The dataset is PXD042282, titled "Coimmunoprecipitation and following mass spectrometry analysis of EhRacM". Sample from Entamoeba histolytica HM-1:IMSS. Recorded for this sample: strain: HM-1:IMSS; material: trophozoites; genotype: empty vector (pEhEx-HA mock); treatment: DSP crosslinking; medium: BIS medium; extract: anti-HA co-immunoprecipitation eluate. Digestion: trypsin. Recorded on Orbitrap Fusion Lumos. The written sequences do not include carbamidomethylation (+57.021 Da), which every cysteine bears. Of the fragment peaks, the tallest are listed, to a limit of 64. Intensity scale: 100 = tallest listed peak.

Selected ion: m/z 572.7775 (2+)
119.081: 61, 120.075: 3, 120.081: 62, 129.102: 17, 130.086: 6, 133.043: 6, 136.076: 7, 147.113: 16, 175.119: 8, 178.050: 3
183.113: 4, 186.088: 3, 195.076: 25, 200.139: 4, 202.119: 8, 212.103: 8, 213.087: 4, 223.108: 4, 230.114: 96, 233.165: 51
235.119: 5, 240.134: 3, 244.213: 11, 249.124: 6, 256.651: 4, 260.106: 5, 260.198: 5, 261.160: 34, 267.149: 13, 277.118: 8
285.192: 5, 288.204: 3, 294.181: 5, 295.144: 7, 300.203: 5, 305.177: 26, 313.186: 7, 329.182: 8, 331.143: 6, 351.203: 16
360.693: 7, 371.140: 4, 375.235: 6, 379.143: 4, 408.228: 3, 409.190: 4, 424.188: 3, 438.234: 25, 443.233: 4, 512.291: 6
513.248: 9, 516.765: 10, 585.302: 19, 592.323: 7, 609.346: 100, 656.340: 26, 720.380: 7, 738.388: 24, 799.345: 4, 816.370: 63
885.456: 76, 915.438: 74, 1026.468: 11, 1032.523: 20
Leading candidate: TQVCAFSGFK
ID confidence: 99%
Precursor mass error: +1.9 ppm
Backbone bonds with an ion: 8 of 9
Taxon: Entamoeba histolytica
Measured neutral mass: 1143.540 Da
Residues the ladder does not order: T1-Q2
Explained peaks:
m/z 120.081: F immonium
m/z 129.102: y1-H2O
m/z 130.086: y1-NH3
m/z 133.043: C(cam) immonium
m/z 147.113: y1
m/z 202.119: a2
m/z 212.103: b2-H2O
m/z 213.087: b2-NH3
m/z 230.114: b2
m/z 260.106: int(VC)
m/z 294.181: y2
m/z 329.182: b3
m/z 331.143: int(VCA)
m/z 351.203: y3
m/z 379.143: int(CAF)
m/z 438.234: y4
m/z 513.248: y9-H2O^2+
m/z 585.302: y5
m/z 656.340: y6
m/z 799.345: y7-NH3
m/z 816.370: y7
m/z 915.438: y8
m/z 1026.468: y9-NH3
Looks chimeric with: IFFEPHSIR [z=2] - y1 175.119, b2 261.160, y2 288.204, y3 375.235, b3 408.228, y4 512.291, y5 609.346, y6 738.388, y7 885.456, y8 1032.523